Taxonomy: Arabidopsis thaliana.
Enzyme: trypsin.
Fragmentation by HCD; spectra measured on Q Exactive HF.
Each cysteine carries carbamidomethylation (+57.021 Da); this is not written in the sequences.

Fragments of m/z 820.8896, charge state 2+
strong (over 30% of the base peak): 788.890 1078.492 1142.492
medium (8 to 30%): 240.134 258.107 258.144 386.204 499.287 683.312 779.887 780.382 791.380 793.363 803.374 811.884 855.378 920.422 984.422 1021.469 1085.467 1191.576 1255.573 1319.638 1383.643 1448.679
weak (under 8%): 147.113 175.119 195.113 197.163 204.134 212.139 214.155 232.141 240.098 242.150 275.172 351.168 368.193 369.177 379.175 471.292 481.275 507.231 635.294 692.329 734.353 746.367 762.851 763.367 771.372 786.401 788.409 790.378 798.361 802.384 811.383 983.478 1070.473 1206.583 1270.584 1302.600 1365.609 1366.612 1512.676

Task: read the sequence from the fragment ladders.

Given a precursor m/z of 820.8896 and a charge of 2+, the neutral mass equals 1639.765 Da.

y ions: C-terminus first, starting mass water plus a proton (19.018):
y1 175.119: +156.101 = R
y2 232.141: +57.022 = G
y3 379.175: +147.034 = M(+15.99)
y4 507.231: +128.056 = Q
y5 635.294: +128.063 = Q
y6 798.361: +163.067 = Y
y7 855.378: +57.017 = G
y8 984.422: +129.044 = E
y9 1085.467: +101.045 = T
y10 1142.492: +57.025 = G
y11 1255.573: +113.081 = L/I
y12 1383.643: +128.070 = Q
y13 1512.676: +129.033 = E
Mass difference, last y ion to MH+: 128.10 = K

b series read N-terminus first; origin at a proton (1.007):
b2 258.144: +257.137 = a mass that would fit E + K, or R + T
b3 386.204: +128.060 = Q
b4 499.287: +113.083 = L/I
b? 786.401: +287.114 = a mass that would fit T + W

The matched peptide is KEQLGTEGYQQM(ox)GR, calculated mass 1639.762 Da. The mass differences alone cannot distinguish L from I.

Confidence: 99%
Identified fragments:
175.119: y1
214.155: internal QL-CO
232.141: y2
240.098: internal EQ-H2O
240.134: b2-H2O
242.150: internal QL
258.107: internal EQ
258.144: b2
368.193: b3-H2O
369.177: b3-NH3
379.175: y3
386.204: b3
471.292: a4
481.275: b4-H2O
499.287: b4
507.231: y4
635.294: y5
683.312: y12-H2O 2+
786.401: b7
788.890: precursor-CH4SO 2+
791.380: y7-CH4SO
798.361: y6
811.884: precursor-H2O 2+
855.378: y7
920.422: y8-CH4SO
984.422: y8
1021.469: y9-CH4SO
1078.492: y10-CH4SO
1085.467: y9
1142.492: y10
1191.576: y11-CH4SO
1255.573: y11
1319.638: y12-CH4SO
1366.612: y12-NH3
1383.643: y12
1448.679: y13-CH4SO
1512.676: y13